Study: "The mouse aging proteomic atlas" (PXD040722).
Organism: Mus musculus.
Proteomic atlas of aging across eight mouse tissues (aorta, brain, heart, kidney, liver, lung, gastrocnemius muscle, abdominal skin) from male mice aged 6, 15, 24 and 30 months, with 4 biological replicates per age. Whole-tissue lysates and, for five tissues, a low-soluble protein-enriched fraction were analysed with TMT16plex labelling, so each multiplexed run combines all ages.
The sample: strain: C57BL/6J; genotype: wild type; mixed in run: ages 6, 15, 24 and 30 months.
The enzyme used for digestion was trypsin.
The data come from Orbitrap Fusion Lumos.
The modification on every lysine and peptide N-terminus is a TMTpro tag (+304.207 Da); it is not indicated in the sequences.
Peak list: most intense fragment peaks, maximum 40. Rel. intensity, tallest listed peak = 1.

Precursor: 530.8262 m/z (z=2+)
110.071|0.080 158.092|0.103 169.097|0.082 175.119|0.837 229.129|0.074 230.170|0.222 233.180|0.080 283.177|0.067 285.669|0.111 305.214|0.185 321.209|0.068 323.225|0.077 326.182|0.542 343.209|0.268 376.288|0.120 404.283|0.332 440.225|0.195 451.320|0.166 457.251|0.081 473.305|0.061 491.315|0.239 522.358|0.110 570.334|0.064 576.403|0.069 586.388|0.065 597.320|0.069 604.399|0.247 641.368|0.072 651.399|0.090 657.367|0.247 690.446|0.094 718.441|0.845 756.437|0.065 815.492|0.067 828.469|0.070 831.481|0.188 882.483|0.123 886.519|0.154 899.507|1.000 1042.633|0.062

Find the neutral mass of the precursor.
Computed: 1059.638 Da. Method: (m/z − 1.00728) × 2.

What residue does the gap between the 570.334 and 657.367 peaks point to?
Between the peaks lies a gap of 87.033, matching serine (S), for which the residue mass is 87.032.

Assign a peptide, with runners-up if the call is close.
VSLNPAR
Certainty: 99%

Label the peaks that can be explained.
* 718.441 = b(4)
* 175.119 = y(1)
* 326.182 = y(3)-17
* 404.283 = b(1)
* 343.209 = y(3)
* 657.367 = y(6)
* 604.399 = b(3)
* 491.315 = b(2)
* 440.225 = y(4)-17
* 305.214 = cleaved tag
* 376.288 = a(1)
* 285.669 = y(5)^2
* 158.092 = y(1)-17
* 690.446 = a(4)
* 169.097 = int PA
* 457.251 = y(4)
* 229.129 = y(4)^2
* 576.403 = a(3)
* 815.492 = b(5)
* 586.388 = b(3)-18
* 570.334 = y(5)
* 473.305 = b(2)-18

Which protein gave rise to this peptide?
Coronin-7 (Coro7, Q9D2V7), residues 383 to 389.